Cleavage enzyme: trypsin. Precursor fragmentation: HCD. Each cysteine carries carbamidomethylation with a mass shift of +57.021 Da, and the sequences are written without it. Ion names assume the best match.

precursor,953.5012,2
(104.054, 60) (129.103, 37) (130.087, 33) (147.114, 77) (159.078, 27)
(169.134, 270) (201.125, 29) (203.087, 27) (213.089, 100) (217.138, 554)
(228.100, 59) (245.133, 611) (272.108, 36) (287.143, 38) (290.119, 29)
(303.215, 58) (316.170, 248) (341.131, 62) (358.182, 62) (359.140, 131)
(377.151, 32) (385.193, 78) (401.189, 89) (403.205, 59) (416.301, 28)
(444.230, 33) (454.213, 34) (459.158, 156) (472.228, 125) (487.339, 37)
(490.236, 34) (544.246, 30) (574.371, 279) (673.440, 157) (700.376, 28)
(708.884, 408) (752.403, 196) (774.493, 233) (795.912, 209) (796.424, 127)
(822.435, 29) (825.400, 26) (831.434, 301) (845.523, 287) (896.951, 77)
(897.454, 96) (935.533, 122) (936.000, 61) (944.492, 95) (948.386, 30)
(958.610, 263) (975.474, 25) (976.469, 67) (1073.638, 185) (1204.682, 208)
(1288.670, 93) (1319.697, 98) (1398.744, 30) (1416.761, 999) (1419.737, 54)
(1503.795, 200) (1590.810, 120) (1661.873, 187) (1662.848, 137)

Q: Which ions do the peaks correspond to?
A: y_1 = 147.114 | y_2 = 303.215 | y_3 = 416.301 | y_4 = 487.339 | y_5 = 574.371 | y_6 = 673.440 | y_7 = 774.493 | y_8 = 845.523 | y_9 = 958.610 | y_10 = 1073.638 | y_11 = 1204.682 | y_12 = 1319.697 | y_13 = 1416.761 | y_13^2+ = 708.884 | y_14 = 1503.795 | y_14^2+ = 752.403 | y_15 = 1590.810 | y_15^2+ = 795.912 | y_16 = 1661.873 | y_16^2+ = 831.434 | y_17^2+ = 896.951 | b_2 = 245.133 | b_3 = 316.170 | b_4 = 403.205 | b_5 = 490.236 | b_9 = 948.386 | y_1-H2O = 129.103 | y_1-NH3 = 130.087 | y_13-H2O = 1398.744 | y_13-NH3^2+ = 700.376 | y_16-H2O^2+ = 822.435 | b_4-H2O = 385.193 | b_5-H2O = 472.228 | a_2 = 217.138 | prec-H2O^2+ = 944.492 | AS internal = 159.078 | TV internal = 201.125 | MA internal = 203.087 | PD internal = 213.089 | MAS-H2O internal = 272.108 | MAS internal = 290.119 | MASS internal = 377.151 | PDMD internal = 459.158 | imm. M = 104.054 | y_17^2+ M+1 = 897.454

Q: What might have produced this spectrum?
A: IMASSPDMDLATVSALRK
ID confidence: 99%